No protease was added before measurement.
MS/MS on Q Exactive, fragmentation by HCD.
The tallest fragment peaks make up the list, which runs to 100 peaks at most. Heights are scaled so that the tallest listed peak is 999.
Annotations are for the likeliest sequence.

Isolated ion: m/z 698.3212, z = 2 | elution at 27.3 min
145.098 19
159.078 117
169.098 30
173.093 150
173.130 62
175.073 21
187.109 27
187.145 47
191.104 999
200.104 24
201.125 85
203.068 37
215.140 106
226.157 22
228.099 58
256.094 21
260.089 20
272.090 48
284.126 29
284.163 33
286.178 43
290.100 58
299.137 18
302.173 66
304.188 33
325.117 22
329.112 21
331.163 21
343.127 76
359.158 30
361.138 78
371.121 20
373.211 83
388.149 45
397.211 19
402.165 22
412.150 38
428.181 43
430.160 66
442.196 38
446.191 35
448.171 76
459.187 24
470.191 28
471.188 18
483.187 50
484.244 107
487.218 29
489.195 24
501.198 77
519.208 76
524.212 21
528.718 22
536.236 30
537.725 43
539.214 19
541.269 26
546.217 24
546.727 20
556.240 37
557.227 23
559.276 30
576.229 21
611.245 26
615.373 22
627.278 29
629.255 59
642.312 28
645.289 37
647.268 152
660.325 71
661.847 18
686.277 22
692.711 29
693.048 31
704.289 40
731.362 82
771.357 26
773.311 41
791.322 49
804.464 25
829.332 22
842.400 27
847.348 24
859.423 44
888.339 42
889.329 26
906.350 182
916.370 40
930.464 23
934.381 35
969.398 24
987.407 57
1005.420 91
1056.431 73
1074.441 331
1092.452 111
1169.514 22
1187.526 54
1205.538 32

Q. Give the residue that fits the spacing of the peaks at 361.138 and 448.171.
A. The peaks are 87.033 apart, matching serine (S) with residue mass 87.032.

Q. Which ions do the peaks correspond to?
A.
- 191.104: y2 +TA
- 304.188: y3 +L
- 159.078: b2 +AS
- 361.138: b4 +SD
- 448.171: b5 +S
- 519.208: b6 +A
- 647.268: b7 +Q
- 704.289: b8 +G
- 791.322: b9 +S
- 906.350: b10 +D
- 1005.420: b11 +V
- 1092.452: b12 +S
- 1205.538: b13 +L
- 173.093: y2-H2O
- 286.178: y3-H2O
- 373.211: y4-H2O
- 731.362: y8-H2O
- 859.423: y9-H2O
- 930.464: y10-H2O
- 228.099: b3-H2O
- 343.127: b4-H2O
- 430.160: b5-H2O
- 501.198: b6-H2O
- 629.255: b7-H2O
- 686.277: b8-H2O
- 773.311: b9-H2O
- 888.339: b10-H2O
- 889.329: b10-NH3
- 987.407: b11-H2O
- 1074.441: b12-H2O
- 1187.526: b13-H2O
- 169.098: int VS-H2O
- 173.130: int SL-CO
- 175.073: int SS
- 187.109: int VS
- 187.145: int LT-CO
- 200.104: int AQ
- 201.125: int SL
- 203.068: int SD
- 215.140: int LT
- 260.089: int GSD
- 272.090: int SSD-H2O
- 284.163: int SLT-H2O
- 290.100: int SSD
- 302.173: int SLT
- 359.158: int GSDV
- 388.149: int QGSD
- 402.165: int DSAQ

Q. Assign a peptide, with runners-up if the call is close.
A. ASSDSAQGSDVSLTA
Estimated confidence: firm, 99%
Other candidates: none found

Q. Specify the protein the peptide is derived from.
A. HLA class I histocompatibility antigen, A alpha chain (HLA-A, P04439), residues 348 to 362.

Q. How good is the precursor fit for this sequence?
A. Expected m/z 698.3153; deviation +8.4 ppm.